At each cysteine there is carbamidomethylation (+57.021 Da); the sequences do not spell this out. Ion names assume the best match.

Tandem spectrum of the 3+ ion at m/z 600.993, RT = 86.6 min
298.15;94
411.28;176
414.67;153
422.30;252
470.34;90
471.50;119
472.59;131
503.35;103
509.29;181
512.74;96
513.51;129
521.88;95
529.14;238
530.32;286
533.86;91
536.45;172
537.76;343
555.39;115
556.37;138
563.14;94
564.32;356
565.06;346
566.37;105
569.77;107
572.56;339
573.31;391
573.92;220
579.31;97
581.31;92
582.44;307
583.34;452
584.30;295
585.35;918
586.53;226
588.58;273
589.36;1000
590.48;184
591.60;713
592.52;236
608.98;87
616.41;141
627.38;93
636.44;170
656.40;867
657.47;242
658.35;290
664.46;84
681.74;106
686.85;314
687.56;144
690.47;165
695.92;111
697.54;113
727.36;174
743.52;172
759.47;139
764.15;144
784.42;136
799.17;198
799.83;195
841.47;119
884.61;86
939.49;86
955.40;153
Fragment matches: no assignments
Best hit: unknown
Observed mass: 1799.957 Da

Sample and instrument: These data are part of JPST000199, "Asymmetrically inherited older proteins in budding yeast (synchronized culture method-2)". This one is from Saccharomyces cerevisiae. Proteolytic enzyme: trypsin. Mass spectrometer used: LTQ Orbitrap. Fragment tolerance: 0.5 m/z.